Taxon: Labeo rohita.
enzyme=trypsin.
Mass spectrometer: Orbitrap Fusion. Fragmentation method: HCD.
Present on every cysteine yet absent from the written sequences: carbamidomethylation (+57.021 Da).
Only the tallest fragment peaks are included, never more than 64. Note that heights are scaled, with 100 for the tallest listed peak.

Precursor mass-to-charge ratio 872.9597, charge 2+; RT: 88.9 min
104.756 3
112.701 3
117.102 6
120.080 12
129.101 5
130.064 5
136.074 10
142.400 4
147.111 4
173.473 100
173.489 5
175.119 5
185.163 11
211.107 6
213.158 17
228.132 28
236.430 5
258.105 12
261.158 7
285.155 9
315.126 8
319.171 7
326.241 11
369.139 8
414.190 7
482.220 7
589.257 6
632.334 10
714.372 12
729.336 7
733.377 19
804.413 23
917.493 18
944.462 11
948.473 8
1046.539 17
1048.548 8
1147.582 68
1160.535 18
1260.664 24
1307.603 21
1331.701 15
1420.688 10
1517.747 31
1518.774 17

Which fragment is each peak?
{"y1+": 175.12, "b2-NH3+": 211.11, "b2+": 228.13, "GEA internal": 258.11, "b3+": 285.16, "QGE internal": 315.13, "y3+": 319.17, "b4+": 414.19, "y6+": 632.33, "y7+": 733.38, "y8+": 804.41, "y9+": 917.49, "y10+": 1046.54, "y11+": 1147.58, "y12+": 1260.66, "y13+": 1331.70, "y15+": 1517.75}

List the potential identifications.
VQGEAITELATALESGR
ID confidence: very strong, 99%
Also possible: none close